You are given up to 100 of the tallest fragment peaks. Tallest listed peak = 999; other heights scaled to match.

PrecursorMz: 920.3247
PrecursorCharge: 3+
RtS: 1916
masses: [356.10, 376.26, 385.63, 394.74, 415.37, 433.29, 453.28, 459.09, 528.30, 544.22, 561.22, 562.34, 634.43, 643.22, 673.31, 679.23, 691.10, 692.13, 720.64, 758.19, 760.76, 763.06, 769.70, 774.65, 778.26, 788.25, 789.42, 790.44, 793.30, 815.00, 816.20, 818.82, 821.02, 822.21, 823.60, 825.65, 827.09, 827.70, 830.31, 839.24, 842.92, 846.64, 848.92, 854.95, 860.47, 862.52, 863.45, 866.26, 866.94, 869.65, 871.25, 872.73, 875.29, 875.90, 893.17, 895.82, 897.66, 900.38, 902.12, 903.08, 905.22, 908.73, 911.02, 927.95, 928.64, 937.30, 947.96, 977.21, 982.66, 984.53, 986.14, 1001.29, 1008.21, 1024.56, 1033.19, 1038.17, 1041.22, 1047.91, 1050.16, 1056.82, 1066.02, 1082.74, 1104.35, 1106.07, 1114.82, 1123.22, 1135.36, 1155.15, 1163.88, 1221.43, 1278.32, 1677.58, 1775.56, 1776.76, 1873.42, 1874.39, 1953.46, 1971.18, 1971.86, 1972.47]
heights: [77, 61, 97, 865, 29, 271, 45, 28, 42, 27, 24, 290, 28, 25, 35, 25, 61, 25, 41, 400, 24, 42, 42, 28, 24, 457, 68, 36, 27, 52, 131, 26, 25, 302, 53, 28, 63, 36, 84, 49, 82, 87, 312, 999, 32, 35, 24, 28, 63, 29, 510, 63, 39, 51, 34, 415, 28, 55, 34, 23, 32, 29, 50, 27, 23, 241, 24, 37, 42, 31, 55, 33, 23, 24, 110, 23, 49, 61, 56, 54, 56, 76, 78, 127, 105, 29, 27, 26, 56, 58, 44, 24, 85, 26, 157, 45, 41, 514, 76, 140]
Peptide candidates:
* (+229.16)-ANLS(+79.97)S(+79.97)DEDGS(+79.97)S(+79.97)DDEPEEGK(+229.16) - 0.98
Chemical formula: C92[13C]8H161N23[15N]2O57P4; Matched intensity: 56%; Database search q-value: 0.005; Order not shown by the fragments: A1-L3, S5-D6, S10-E14
Fragment matches: y1 376.26; y2 433.29; y3 562.34; y4 691.10; y5 788.25; y5²⁺ 394.74; y11²⁺ 769.70; y12²⁺ 827.09; y15²⁺ 1033.19; b3 528.30; b6 977.21; b7 1106.07; b9 1278.32; b14 1971.18; y3-H2O 544.22; y4-H2O 673.31; y5-H2O²⁺ 385.63; y11-H3PO4²⁺ 720.64; y12-H3PO4²⁺ 778.26; y13-H3PO4²⁺ 842.92; b7-H3PO4 1008.21; b8-H3PO4 1123.22; b11-H3PO4²⁺ 758.19; b12-H2O²⁺ 854.95; b13-H3PO4²⁺ 872.73; b14-H3PO4 1873.42; b14-H3PO4²⁺ 937.30; b16-H3PO4²⁺ 1050.16; b17-H3PO4²⁺ 1114.82; y5 13C 789.42; b14-H3PO4 13C 1874.39

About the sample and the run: The sample was taken from Homo sapiens. Proteolysis was carried out with trypsin. Mass spectrometer: Orbitrap Fusion Lumos. Fragmentation method: CID. Fragments were measured at unit resolution, so match them within 0.5 m/z.